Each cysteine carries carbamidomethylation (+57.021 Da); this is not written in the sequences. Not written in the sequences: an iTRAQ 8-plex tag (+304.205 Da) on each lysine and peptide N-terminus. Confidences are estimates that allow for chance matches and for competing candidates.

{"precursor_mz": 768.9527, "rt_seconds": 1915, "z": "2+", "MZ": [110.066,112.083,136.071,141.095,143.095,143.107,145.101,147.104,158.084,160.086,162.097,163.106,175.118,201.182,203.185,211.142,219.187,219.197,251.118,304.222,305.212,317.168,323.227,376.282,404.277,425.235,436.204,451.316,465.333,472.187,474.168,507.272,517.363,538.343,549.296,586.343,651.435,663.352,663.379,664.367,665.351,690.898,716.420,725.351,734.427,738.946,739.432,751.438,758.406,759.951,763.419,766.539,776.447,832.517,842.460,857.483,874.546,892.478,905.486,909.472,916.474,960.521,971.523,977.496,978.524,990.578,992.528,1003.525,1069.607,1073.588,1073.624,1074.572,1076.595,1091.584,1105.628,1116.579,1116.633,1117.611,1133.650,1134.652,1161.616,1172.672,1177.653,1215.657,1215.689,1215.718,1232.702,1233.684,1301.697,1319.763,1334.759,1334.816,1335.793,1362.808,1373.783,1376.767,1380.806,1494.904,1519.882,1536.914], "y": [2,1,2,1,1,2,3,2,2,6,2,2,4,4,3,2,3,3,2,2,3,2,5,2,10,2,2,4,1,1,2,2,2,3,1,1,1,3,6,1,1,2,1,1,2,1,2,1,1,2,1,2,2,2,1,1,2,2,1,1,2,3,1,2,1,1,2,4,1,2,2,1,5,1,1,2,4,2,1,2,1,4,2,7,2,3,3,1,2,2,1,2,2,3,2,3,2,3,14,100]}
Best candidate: VLSNRPIMFR (fairly high)
Chemical formula: C62[13C]7H117N20[15N]O16S; Monoisotopic mass: 1535.8913 Da; Precursor error: -0.3 ppm; Matched intensity: 13%; Cleavages seen: 5 of 9; Species: Mus musculus; Order not fixed by the main ion series: S3-R5, P6-M8
Annotated peaks:
| m/z | ion |
|---|---|
| 175.118 | y1 |
| 663.352 | y5 |
| 404.277 | b1 |
| 517.363 | b2 |
| 874.546 | b5 |
| 1215.718 | b8 |
| 1362.808 | b9 |
| 436.204 | y3-NH3 |
| 916.474 | y7-NH3 |
| 1003.525 | y8-NH3 |
| 1116.579 | y9-NH3 |
| 376.282 | a1 |
| 759.951 | p-H2O++ |
| 305.212 | cleaved tag |

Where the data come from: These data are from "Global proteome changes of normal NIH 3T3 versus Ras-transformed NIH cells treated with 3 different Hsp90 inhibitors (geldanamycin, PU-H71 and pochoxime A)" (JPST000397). The sample derives from Mus musculus. Sample conditions: material: cultured fibroblast cells; time: 24 h treatment; medium: DMEM with 10% fetal bovine serum; mixed in run: normal NIH-3T3 and Ras-transformed NIH-3T3 cells treated with vehicle (DMSO), geldanamycin, PU-H71 or pochoxime A. Digestion of the proteins employed trypsin. Instrument for these spectra: TripleTOF 5600.